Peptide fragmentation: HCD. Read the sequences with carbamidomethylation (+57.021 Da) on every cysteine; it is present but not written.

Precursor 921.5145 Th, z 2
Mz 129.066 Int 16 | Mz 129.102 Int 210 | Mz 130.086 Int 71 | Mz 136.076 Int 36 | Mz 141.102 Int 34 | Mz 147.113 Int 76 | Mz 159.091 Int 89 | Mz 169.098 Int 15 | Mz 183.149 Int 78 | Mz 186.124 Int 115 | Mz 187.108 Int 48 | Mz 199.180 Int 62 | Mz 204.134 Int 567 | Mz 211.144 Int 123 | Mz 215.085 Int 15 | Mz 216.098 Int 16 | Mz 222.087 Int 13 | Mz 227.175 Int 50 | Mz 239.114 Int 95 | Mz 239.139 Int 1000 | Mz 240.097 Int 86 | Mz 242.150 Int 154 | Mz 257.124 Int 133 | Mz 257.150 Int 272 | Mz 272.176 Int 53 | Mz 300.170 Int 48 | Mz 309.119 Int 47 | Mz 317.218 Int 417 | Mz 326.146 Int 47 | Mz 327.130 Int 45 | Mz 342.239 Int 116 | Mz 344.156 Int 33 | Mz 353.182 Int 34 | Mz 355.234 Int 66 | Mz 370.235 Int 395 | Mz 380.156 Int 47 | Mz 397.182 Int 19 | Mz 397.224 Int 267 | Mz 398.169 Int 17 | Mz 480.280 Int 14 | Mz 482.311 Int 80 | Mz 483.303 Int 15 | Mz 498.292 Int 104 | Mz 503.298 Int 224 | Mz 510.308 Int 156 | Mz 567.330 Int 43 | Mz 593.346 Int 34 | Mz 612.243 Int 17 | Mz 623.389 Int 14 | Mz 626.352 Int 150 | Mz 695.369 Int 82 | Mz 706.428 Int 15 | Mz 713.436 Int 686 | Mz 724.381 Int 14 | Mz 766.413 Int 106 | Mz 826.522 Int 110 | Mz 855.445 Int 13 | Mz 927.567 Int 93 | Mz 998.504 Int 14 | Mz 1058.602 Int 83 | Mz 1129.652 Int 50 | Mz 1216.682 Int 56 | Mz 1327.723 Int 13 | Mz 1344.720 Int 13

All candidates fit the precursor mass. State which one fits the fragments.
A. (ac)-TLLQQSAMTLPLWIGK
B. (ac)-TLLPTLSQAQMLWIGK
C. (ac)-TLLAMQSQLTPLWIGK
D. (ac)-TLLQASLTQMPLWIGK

A, namely (ac)-TLLQQSAMTLPLWIGK. Number of matched b and y ions: 14 for A, 6 for B, 8 for C and 9 for D.

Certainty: 99%
Marked peaks: 129.102 (y1-H2O) | 130.086 (y1-NH3) | 147.113 (y1) | 159.091 (Imm-W) | 183.149 (internal LP-CO) | 186.124 (y2-H2O) | 187.108 (y2-NH3) | 199.180 (internal LL-CO) | 204.134 (y2) | 211.144 (internal LP) | 216.098 (internal QS) | 227.175 (internal LL) | 239.139 (b2-H2O) | 242.150 (internal LQ) | 257.124 (internal QQ) | 257.150 (b2) | 272.176 (internal LW-CO) | 300.170 (internal LW) | 317.218 (y3) | 326.146 (internal QQS-H2O) | 342.239 (a3) | 344.156 (internal QQS) | 355.234 (internal LLQ) | 370.235 (b3) | 397.224 (internal PLW) | 480.280 (b4-H2O) | 498.292 (b4) | 503.298 (y4) | 510.308 (internal LPLW) | 567.330 (internal PLWIG) | 626.352 (b5) | 695.369 (b6-H2O) | 713.436 (y6) | 766.413 (b7-H2O) | 826.522 (y7) | 927.567 (y8) | 998.504 (b9-H2O) | 1058.602 (y9) | 1129.652 (y10) | 1216.682 (y11)